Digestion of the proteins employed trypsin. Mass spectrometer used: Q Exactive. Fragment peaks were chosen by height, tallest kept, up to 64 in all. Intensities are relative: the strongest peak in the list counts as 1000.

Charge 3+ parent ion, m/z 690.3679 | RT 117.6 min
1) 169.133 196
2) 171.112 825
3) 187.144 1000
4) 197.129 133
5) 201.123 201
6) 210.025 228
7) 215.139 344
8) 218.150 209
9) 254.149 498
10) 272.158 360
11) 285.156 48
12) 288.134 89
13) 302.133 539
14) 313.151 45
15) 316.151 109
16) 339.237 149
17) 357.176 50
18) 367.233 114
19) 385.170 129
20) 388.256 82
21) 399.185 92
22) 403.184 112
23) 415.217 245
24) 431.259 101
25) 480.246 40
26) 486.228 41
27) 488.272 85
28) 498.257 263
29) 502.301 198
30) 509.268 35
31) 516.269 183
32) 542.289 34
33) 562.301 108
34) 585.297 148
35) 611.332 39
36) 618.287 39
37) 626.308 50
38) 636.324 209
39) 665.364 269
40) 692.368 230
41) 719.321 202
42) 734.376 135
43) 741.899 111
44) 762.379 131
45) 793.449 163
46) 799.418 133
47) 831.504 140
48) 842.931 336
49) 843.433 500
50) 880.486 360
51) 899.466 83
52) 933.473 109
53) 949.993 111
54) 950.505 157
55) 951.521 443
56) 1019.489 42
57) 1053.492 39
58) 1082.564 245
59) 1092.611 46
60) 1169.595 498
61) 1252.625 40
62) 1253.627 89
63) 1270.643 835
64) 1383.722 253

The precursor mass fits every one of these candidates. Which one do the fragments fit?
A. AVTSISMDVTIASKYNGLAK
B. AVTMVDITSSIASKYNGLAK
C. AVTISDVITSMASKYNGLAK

C

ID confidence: confident
Matched peaks: [(171.11, "b2"), (187.14, "internal TI-CO"), (197.13, "internal TI-H2O"), (201.12, "y2-NH3"), (215.14, "internal TI"), (218.15, "y2"), (254.15, "b3-H2O"), (272.16, "b3"), (285.16, "internal NGL"), (302.13, "internal SDV"), (316.15, "internal ISD"), (367.23, "b4-H2O"), (388.26, "y4"), (415.22, "internal ISDV"), (502.30, "y5"), (585.30, "y11^2+"), (665.36, "y6"), (692.37, "y13^2+"), (741.90, "y14^2+"), (793.45, "y7"), (799.42, "y15^2+"), (842.93, "y16^2+"), (843.43, "y16^2+ iso1"), (880.49, "y8"), (899.47, "y17^2+"), (949.99, "y18^2+"), (951.52, "y9"), (1082.56, "y10"), (1169.60, "y11"), (1252.63, "y12-H2O"), (1253.63, "y12-NH3"), (1270.64, "y12"), (1383.72, "y13")]